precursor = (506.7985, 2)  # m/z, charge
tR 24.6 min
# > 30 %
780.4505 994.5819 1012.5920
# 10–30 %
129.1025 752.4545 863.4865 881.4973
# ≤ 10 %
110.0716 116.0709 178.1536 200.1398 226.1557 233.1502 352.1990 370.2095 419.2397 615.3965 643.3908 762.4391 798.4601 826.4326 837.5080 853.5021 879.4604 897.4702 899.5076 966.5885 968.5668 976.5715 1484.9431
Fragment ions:
immonium H	110.0716
y2	233.1502
y3-H2O	352.1990
y3	370.2095
a6	615.3965
b6	643.3908
a7	752.4545
b7-H2O	762.4391
b7	780.4505
a8	853.5021
b8-H2O	863.4865
b8	881.4973
precursor	1012.5920
Sequences that fit:
* RTKASVHTL - 90%
Mods: none; Theoretical neutral mass: 1011.5825 Da; Share of listed intensity explained: 67%; Backbone bonds with an ion: 3 of 8; Protein: Pleiotropic regulator 1 (PLRG1, O43660); Precursor neutral mass: 1011.582 Da; Residues the ladder does not order: R1-V6

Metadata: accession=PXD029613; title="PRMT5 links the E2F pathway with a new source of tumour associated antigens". The biological material was derived from Homo sapiens. Experimental condition: strain: HCT116; material: colon cancer cells. Peptides analyzed as is, no protease digest. Spectrometer: Orbitrap Fusion Lumos.